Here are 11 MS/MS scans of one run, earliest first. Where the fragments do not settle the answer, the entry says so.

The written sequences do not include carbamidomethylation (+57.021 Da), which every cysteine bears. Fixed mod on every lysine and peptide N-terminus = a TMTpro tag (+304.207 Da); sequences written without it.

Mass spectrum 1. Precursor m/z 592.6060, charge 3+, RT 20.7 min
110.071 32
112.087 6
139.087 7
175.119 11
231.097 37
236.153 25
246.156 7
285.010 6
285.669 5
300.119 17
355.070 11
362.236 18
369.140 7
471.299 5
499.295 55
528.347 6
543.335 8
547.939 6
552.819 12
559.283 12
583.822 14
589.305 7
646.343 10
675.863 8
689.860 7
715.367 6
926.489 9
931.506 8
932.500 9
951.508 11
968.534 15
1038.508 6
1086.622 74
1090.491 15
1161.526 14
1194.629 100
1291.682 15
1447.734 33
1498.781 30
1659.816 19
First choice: GHAGGQRPEPSS(ph)PD
Chance of being right: 0.98
Mods: phosphorylation on S12
Share of listed intensity explained: 53%
Order not shown by the fragments: G4-R7, P8-E9, P13-D14
Annotated peaks:
mz,ion
231.097,y2+
362.236,b1+
499.295,b2+
285.669,b3++
968.534,b7+
1194.629,b9+
1291.682,b10+
646.343,b10++
689.860,b11++
300.119,y3-H3PO4+
951.508,b7-NH3+
589.305,b9-NH3++
1447.734,b12-H3PO4+
471.299,a2+
110.071,immonium H
112.087,immonium R-NH3

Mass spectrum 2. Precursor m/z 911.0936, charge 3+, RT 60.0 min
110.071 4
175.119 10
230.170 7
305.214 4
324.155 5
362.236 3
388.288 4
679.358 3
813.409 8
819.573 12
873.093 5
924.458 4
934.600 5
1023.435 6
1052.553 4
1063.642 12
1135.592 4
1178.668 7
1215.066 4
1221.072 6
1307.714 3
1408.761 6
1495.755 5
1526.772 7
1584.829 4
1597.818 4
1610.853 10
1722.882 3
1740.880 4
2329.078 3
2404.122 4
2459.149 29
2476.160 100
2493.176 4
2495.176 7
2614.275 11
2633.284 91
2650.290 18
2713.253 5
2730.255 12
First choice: GSTES(ph)CN(deam)TTTEDEDLKVR
Chance of being right: 0.90
Mods: phosphorylation on S5 and deamidation on N7
Share of listed intensity explained: 19%
Order not shown by the fragments: S2-E4, S5-N7, L15-V17
Annotated peaks:
mz,ion
175.119,y1+
819.573,y4+
934.600,y5+
1063.642,y6+
1178.668,y7+
1307.714,y8+
1408.761,y9+
1610.853,y11+
362.236,b1+
679.358,b4+
1023.435,b7-H3PO4+
305.214,tag ion

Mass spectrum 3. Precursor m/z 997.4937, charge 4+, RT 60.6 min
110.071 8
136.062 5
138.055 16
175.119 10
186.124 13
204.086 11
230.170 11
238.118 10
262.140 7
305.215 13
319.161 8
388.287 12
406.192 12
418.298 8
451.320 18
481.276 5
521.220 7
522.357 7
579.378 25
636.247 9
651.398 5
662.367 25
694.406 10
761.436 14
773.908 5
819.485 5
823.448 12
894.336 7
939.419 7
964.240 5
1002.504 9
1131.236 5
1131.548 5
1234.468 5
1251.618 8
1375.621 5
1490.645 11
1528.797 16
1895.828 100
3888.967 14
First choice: LS(ph)T(ph)DDLKTEEEGKTDGEGNAEDGAK isolated at M+1
Chance of being right: 0.25
Runners-up: LS(ph)TDDLKT(ph)EEEGKTDGEGNAEDGAK isolated at M+1, probability 0.20; LS(ph)TDDLKTEEEGKT(ph)DGEGNAEDGAK isolated at M+1, probability 0.15; LST(ph)DDLKT(ph)EEEGKTDGEGNAEDGAK isolated at M+1, probability 0.10
Annotated peaks for the first candidate:
mz,ion
451.320,y1+
522.357,y2+
579.378,y3+
694.406,y4+
823.448,y5+
1251.618,y10+
418.298,b1+
305.215,tag ion

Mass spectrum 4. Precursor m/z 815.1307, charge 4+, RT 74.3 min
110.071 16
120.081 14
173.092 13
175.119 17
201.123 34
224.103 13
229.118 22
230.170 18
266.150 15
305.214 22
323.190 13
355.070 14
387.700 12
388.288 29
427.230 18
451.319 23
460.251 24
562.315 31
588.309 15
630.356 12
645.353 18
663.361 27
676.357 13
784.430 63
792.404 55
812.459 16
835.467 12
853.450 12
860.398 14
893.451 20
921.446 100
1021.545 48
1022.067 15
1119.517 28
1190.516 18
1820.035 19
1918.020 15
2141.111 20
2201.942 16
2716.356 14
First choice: DAATEEPGS(ph)PVKST(ph)PAS(ph)PVQSPTR
Chance of being right: 0.55
Runners-up: DAATEEPGS(ph)PVKS(ph)TPAS(ph)PVQSPTR, probability 0.30
Annotated peaks for the first candidate:
mz,ion
175.119,y1+
460.251,y4+
588.309,y5+
784.430,y7+
1119.517,y10+
562.315,b3+
663.361,b4+
792.404,b5+
921.446,b6+
853.450,y8-H3PO4+
427.230,y8-H3PO4++
1021.545,y10-H3PO4+
1918.020,y15-H3PO4+
645.353,b4-H2O+
893.451,a6+
173.092,internal AT
305.214,tag ion

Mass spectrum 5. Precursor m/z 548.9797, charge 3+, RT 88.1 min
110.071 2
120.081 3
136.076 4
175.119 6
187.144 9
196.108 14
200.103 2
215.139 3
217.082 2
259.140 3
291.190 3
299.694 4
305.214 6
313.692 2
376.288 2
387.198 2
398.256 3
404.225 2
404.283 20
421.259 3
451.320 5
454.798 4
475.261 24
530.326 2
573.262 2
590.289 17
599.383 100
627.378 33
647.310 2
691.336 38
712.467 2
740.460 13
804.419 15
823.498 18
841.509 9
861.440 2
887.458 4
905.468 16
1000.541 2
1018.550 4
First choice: VGS(-h2o)PLTLTDAQTR
Chance of being right: 0.85
Mods: dehydration on S3
Share of listed intensity explained: 87%
Order not shown by the fragments: G2-S3, Q11-T12
Annotated peaks:
mz,ion
175.119,y1+
404.225,y3+
475.261,y4+
590.289,y5+
691.336,y6+
804.419,y7+
905.468,y8+
1018.550,y9+
404.283,b1+
530.326,b3+
627.378,b4+
740.460,b5+
841.509,b6+
259.140,y2-NH3+
387.198,y3-NH3+
573.262,y5-NH3+
887.458,y8-H2O+
1000.541,y9-H2O+
823.498,b6-H2O+
376.288,a1+
599.383,a4+
712.467,a5+
187.144,internal LT-CO
200.103,internal AQ
215.139,internal LT
217.082,internal TD
305.214,tag ion

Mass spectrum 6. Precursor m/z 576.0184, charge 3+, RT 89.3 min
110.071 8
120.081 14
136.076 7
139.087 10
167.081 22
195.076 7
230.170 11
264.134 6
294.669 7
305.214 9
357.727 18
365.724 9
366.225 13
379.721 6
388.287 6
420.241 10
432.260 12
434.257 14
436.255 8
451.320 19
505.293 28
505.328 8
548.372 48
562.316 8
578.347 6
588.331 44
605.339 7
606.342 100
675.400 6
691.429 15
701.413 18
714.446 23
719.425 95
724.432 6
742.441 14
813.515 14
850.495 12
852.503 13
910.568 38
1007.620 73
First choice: EATLPPVS(-h2o)PPK
Chance of being right: 0.90
Mods: dehydration on S8
Share of listed intensity explained: 76%
Order not shown by the fragments: S8-P9
Annotated peaks:
mz,ion
451.320,y1+
548.372,y2+
714.446,y4+
357.727,y4++
813.515,y5+
910.568,y6+
1007.620,y7+
434.257,b1+
505.293,b2+
606.342,b3+
719.425,b4+
588.331,b3-H2O+
701.413,b4-H2O+
578.347,a3+
691.429,a4+
139.087,internal S(-h2o)P-CO
167.081,internal S(-h2o)P
264.134,internal S(-h2o)PP
305.214,tag ion

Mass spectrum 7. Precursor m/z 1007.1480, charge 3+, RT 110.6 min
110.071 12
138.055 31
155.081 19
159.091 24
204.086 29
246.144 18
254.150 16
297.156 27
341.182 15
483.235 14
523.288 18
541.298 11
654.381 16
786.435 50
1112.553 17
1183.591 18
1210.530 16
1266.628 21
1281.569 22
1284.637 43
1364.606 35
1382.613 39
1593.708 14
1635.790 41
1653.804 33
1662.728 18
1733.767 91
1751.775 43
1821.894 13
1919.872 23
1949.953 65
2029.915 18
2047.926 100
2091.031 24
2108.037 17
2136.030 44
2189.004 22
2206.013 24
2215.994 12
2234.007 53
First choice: TES(ph)IEEHATPNSAPAQWPGVSSLIN
Chance of being right: 0.80
Runners-up: T(ph)ESIEEHATPNSAPAQWPGVSSLIN, probability 0.05
Annotated peaks for the first candidate:
mz,ion
246.144,y2+
786.435,y8+
1210.530,b7+
1281.569,b8+
1382.613,b9+
1593.708,b11+
1751.775,b13+
1919.872,b15+
2047.926,b16+
2234.007,b17+
1112.553,b7-H3PO4+
1183.591,b8-H3PO4+
1284.637,b9-H3PO4+
1364.606,b9-H2O+
1662.728,b12-H2O+
1653.804,b13-H3PO4+
1733.767,b13-H2O+
1821.894,b15-H3PO4+
1949.953,b16-H3PO4+
2029.915,b16-H2O+
2136.030,b17-H3PO4+
2215.994,b17-H2O+
2206.013,a17+
155.081,internal PG
254.150,internal PGV
297.156,internal PAQ
341.182,internal PGVS
483.235,internal PAQW
541.298,internal PGVSSL
110.071,immonium H
159.091,immonium W

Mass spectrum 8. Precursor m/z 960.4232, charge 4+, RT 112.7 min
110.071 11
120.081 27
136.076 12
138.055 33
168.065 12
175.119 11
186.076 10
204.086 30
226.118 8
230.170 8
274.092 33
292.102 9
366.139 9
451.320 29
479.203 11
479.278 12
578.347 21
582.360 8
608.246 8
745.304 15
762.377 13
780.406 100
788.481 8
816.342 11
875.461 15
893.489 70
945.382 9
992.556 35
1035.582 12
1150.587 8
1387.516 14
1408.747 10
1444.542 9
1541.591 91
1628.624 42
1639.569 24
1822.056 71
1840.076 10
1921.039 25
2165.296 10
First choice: SSVSDLVN(deam)SLTSEMLMLSPGS(ph)EEDEAHEGCSR
Chance of being right: 0.75
Runners-up: SSVSDLVNSLTSEMLMLSPGS(ph)EEDEAHEGCSR isolated at M+1, probability 0.15
Annotated peaks for the first candidate:
mz,ion
175.119,y1+
479.203,y4+
608.246,y5+
745.304,y6+
816.342,y7+
945.382,y8+
1639.569,y14+
479.278,b2+
578.347,b3+
780.406,b5+
893.489,b6+
992.556,b7+
1408.747,b11+
1387.516,y12-H3PO4+
1444.542,y13-H3PO4+
1541.591,y14-H3PO4+
1628.624,y15-H3PO4+
110.071,immonium H

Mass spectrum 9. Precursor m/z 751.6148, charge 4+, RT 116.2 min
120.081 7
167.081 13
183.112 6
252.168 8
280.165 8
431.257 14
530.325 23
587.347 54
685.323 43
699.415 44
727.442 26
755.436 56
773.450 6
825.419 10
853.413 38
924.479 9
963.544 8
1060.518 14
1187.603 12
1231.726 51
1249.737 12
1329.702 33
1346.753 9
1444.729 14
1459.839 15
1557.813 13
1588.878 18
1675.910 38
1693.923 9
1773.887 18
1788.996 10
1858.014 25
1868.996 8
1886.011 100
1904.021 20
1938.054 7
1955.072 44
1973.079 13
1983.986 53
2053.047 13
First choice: GS(ph)VGPAPS(ph)LSELDLRPPS(ph)PINLSR
Chance of being right: 0.85
Mods: phosphorylation on S2, phosphorylation on S8 and phosphorylation on S18
Share of listed intensity explained: 57%
Order not shown by the fragments: G1-G4, P5-A6, P7-L9, S10-E11, L14-R15, P16-S18, P19-R24
Annotated peaks:
mz,ion
699.415,y6+
1060.518,y9+
1329.702,y11+
1444.729,y12+
1557.813,y13+
1773.887,y15+
685.323,b4+
853.413,b6+
1231.726,y11-H3PO4+
1346.753,y12-H3PO4+
1459.839,y13-H3PO4+
1588.878,y14-H3PO4+
1675.910,y15-H3PO4+
1788.996,y16-H3PO4+
2053.047,y18-H3PO4+
431.257,b2-H3PO4+
530.325,b3-H3PO4+
587.347,b4-H3PO4+
755.436,b6-H3PO4+
825.419,a6+

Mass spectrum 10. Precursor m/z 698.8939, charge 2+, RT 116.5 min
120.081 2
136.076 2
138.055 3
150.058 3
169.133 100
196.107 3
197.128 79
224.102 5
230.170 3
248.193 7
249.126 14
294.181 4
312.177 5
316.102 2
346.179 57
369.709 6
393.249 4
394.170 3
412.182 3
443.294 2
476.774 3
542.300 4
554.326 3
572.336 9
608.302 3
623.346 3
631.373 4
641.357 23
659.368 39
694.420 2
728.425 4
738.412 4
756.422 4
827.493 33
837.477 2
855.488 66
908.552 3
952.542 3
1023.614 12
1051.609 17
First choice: S(-h2o)PTSPVPVPVM
Chance of being right: 0.70
Runners-up: SPT(-h2o)SPVPVPVM, probability 0.15
Annotated peaks for the first candidate:
mz,ion
150.058,y1+
249.126,y2+
346.179,y3+
542.300,y5+
572.336,b3+
659.368,b4+
756.422,b5+
855.488,b6+
952.542,b7+
1051.609,b8+
554.326,b3-H2O+
837.477,b6-H2O+
443.294,a2+
631.373,a4+
728.425,a5+
827.493,a6+
1023.614,a8+
169.133,internal PV-CO
197.128,internal PV
294.181,internal PVP
393.249,internal PVPV

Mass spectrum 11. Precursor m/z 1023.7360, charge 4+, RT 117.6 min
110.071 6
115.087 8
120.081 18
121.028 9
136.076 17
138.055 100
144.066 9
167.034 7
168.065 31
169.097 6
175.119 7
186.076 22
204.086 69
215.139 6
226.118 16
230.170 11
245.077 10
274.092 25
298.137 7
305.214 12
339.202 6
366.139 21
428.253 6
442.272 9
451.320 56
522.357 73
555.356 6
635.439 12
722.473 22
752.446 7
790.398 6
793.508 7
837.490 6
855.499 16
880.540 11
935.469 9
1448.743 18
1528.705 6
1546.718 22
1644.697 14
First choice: HLSNVSS(ph)TGS(ph)IDMVDS(ph)PQLATLADEVSASLAK
Chance of being right: 0.10
Runners-up: HLSNVS(ph)S(ph)TGSIDMVDS(ph)PQLATLADEVSASLAK, probability 0.10; HLSNVS(ph)STGS(ph)IDMVDS(ph)PQLATLADEVSASLAK, probability 0.10; HLSNVS(ph)S(ph)TGS(ph)IDMVDSPQLATLADEVSASLAK, probability 0.10
Annotated peaks for the first candidate:
mz,ion
451.320,y1+
522.357,y2+
635.439,y3+
722.473,y4+
793.508,y5+
880.540,y6+
442.272,b1+
555.356,b2+
855.499,b5+
428.253,b5++
837.490,b5-H2O+
1644.697,b12-H2O+
339.202,internal PQL
110.071,immonium H
305.214,tag ion

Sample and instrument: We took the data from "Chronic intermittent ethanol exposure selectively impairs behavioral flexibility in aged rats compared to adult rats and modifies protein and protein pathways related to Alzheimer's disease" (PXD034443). The sample analysed here came from Rattus norvegicus. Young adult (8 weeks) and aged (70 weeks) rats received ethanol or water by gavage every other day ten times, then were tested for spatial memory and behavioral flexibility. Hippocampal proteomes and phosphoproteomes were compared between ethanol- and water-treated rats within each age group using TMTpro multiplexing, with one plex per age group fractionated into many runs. Sample conditions: material: hippocampus; time: young adult (8 weeks old at start); extract: phosphopeptide enrichment; tmt mix: ethanol gavage and water gavage rats; fraction: 3. Digestion was done with trypsin. Note that the instrument was Q Exactive HF.